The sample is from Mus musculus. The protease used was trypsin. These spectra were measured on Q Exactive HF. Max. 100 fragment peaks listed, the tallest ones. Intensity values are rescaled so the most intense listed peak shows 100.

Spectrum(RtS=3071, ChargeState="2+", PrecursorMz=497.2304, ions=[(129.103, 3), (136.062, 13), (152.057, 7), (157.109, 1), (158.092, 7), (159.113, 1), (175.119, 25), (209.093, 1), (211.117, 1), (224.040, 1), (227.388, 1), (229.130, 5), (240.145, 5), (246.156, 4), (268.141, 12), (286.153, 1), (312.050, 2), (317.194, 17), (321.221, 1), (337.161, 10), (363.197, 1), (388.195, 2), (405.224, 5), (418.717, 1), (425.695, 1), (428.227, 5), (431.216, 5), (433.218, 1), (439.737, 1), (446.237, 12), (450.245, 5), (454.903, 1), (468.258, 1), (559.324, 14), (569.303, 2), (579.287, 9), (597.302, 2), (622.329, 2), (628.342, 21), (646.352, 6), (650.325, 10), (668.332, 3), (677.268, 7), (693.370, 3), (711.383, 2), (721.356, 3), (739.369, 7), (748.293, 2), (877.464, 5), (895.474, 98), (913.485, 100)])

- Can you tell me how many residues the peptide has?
  Number of residues: 8.

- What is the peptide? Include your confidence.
  1) (-17.03)-QRS(+79.97)LEAAR 99%

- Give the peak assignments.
  y1 +R 175.119
y2 +A 246.156
y3 +A 317.194
y4 +E 446.237
y5 +L 559.324
b2 +(-17.03)-QR 268.141
b5 +S(+79.97)LE 677.268
y1-18 157.109
y1-17 158.092
y2-17 229.130
y4-18 428.227
y6-98 628.342
b3-98 337.161
b4-98 450.245
b5-98 579.287
b6-98 650.325
b7-98 721.356
a2 240.145

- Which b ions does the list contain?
  b2 and b5.

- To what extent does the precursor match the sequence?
  The theoretical value, m/z 497.2293, yields a relative error of +2.2 ppm.